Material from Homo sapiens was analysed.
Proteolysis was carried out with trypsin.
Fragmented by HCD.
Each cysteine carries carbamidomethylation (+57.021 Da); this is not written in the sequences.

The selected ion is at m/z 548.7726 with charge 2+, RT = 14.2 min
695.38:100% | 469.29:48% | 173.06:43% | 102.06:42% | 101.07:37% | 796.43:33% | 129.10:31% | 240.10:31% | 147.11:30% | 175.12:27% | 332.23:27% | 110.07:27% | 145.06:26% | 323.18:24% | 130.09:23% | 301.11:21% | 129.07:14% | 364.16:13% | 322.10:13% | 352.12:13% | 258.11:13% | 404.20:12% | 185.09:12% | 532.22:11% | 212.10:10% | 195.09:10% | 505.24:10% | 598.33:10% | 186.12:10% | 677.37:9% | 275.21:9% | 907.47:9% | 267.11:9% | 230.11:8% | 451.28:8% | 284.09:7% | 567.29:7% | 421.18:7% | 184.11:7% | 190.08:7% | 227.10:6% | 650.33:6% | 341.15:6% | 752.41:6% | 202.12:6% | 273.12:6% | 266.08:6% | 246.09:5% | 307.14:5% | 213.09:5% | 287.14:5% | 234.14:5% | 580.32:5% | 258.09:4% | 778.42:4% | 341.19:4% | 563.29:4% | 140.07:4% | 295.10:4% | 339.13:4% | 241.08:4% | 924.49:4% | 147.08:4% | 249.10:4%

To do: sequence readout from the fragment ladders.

The precursor sits at m/z 548.7726 with charge 2+, so the neutral mass is 1095.531 Da.

y ladder, read from the C-terminal end, beginning with water plus a proton (19.018):
y1 147.11: +128.09 = K
y2 275.21: +128.10 = K
y3 332.23: +57.02 = G
y4 469.29: +137.06 = H
y5 598.33: +129.04 = E
y6 695.38: +97.05 = P
y7 796.43: +101.05 = T
y8 924.49: +128.06 = Q
How far from the last y ion to MH+? 172.05 = a gap that fits D + G (order open)

The b series goes from the N-terminus, and its starting value is a proton (1.007):
b? 173.06: +172.05 = a gap that fits D + G (order open)
b? 301.11: +128.05 = Q

What the steps support is <gap 172.05>QTPEHGKK; they leave the rest open.

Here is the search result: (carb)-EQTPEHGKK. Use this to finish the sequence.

172.05 = (carb)-E (calculated 172.048)
Total: 1095.531 Da calculated, 1095.531 Da from the precursor.

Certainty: 99%
Peak labels: imm Q (101.07); imm E (102.06); imm H (110.07); y1-H2O (129.10); y1-NH3 (130.09); a1 (145.06); y1 (147.11); b1 (173.06); int GK (186.12); int HG (195.09); int QT-CO (202.12); int QT-H2O (212.10); int PE (227.10); int QT (230.11); int EH-H2O (249.10); int EH (267.11); a2 (273.12); y2 (275.21); b2-NH3 (284.09); b2 (301.11); int HGK (323.18); y3 (332.23); int PEH (364.16); int PEHG (421.18); y4-H2O (451.28); y4 (469.29); y5-H2O (580.32); y5 (598.33); y6-H2O (677.37); y6 (695.38); y7-H2O (778.42); y7 (796.43); y8-NH3 (907.47); y8 (924.49)